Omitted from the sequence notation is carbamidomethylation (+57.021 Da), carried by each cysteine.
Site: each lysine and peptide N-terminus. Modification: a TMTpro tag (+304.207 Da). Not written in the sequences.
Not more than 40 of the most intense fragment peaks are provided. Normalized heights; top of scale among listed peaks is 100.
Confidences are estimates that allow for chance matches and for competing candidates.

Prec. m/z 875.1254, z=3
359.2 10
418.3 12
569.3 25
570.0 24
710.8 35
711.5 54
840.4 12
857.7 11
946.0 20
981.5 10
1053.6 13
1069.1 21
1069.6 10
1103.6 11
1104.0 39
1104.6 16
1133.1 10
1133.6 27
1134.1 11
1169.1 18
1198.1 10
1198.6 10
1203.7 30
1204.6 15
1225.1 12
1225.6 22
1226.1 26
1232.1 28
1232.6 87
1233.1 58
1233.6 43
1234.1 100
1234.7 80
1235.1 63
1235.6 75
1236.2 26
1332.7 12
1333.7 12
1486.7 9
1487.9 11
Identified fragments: 359.2 [y3]; 418.3 [b1]; 569.3 [y9^2]; 710.8 [y12^2]; 981.5 [y8]; 1103.6 [y21^2]; 1133.1 [b19^2]; 1203.7 [b10]; 1204.6 [b10 M+1]; 1225.6 [b21^2]; 1332.7 [y11-NH3]; 1333.7 [y11-NH3 M+1]; 1486.7 [b13]
Top candidate: LTGSLGVAAEAPDRYSNEEALR
ID confidence: 90%
Modified residues: only the fixed ones
Formula: C106[13C]7H184N30[15N]2O39
Theoretical neutral mass: 2622.3574 Da
Precursor error: -1.2 ppm
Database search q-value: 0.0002
Observed mass: 2622.354 Da
Order taken from the database: T2-E10, A11-D13, Y15-E19, A20-L21

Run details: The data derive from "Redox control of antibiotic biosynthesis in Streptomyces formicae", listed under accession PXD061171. Sample from Streptomyces formicae. Peptides were generated by digestion with trypsin. The mass spectrometer used was Orbitrap Eclipse, with CID as the fragmentation method. Fragment masses are of low resolution, good to about 0.5 m/z.